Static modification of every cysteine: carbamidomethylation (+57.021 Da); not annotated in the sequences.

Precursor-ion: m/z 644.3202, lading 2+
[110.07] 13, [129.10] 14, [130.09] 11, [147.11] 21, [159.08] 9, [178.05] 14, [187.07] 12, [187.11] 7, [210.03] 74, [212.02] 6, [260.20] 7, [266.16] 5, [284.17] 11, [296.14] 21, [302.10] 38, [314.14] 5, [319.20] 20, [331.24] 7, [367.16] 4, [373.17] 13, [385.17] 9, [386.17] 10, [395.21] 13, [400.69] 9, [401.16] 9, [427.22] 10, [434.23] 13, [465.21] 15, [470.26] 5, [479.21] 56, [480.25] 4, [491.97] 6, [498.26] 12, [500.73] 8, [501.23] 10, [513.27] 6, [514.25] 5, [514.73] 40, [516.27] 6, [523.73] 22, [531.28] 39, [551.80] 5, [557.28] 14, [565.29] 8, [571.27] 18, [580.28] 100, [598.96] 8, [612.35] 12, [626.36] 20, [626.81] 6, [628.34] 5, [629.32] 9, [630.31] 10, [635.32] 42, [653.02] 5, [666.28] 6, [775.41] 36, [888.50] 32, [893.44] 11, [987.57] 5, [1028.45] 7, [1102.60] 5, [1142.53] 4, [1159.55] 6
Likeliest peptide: SAHVPLNAEALK with a calcium ion in place of two protons (+37.947 Da); the site is not settled (highly likely)
Explained peaks: 479.21 b(9)^2; 635.32 precursor-H2O^2; 514.73 b(10)^2; 147.11 y(1); 296.14 b(3); 571.27 b(11)^2; 129.10 y(1)-H2O; 110.07 immonium H; 395.21 b(4); 893.44 y(8); 130.09 y(1)-NH3; 159.08 b(2); 565.29 y(10)^2; 1028.45 b(10); 260.20 y(2); 331.24 y(3); 666.28 y(6)-NH3

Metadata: Proteolysis was carried out with trypsin. Instrument of acquisition: Q Exactive.